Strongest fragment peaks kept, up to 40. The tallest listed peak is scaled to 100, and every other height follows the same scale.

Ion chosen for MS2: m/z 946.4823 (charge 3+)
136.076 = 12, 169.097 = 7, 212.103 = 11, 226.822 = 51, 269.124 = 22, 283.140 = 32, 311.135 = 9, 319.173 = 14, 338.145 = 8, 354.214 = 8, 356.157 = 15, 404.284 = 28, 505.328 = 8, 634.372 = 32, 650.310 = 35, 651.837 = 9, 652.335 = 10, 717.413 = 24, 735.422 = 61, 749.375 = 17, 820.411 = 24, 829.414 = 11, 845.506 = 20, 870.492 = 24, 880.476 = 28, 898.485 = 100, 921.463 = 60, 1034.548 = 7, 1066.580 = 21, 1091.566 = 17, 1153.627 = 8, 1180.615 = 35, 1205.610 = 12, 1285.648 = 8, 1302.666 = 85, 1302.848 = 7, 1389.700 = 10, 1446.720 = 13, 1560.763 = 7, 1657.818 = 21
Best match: [TMTpro]-VTETYPANPNGSPNGITAVTTESGR
Estimated probability: 99%
Mods: a TMTpro tag on the N-terminus
Formula: C114[13C]7H194N32[15N]2O44
Theoretical neutral mass: 2836.4164 Da
Precursor error: +3.1 ppm
Matched intensity: 88%
Cleavages seen: 19 of 24
Neutral mass: 2836.425 Da
Annotated peaks:
- 319.173: y3
- 650.310: y6
- 749.375: y7
- 820.411: y8
- 921.463: y9
- 1034.548: y10
- 1091.566: y11
- 1205.610: y12
- 1302.666: y13
- 651.837: y13++
- 1389.700: y14
- 1446.720: y15
- 1560.763: y16
- 1657.818: y17
- 829.414: y17++
- 404.284: b1
- 505.328: b2
- 634.372: b3
- 735.422: b4
- 898.485: b5
- 1066.580: b7
- 1180.615: b8
- 1285.648: y13-NH3
- 717.413: b4-H2O
- 880.476: b5-H2O
- 870.492: a5
- 169.097: internal-PA
- 212.103: internal-NP
- 269.124: internal-PNG
- 283.140: internal-PAN
- 356.157: internal-PNGS
- 136.076: immonium Y
- 652.335: y13++ iso1

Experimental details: Digestion was done with trypsin. Data acquired on Orbitrap Fusion Lumos.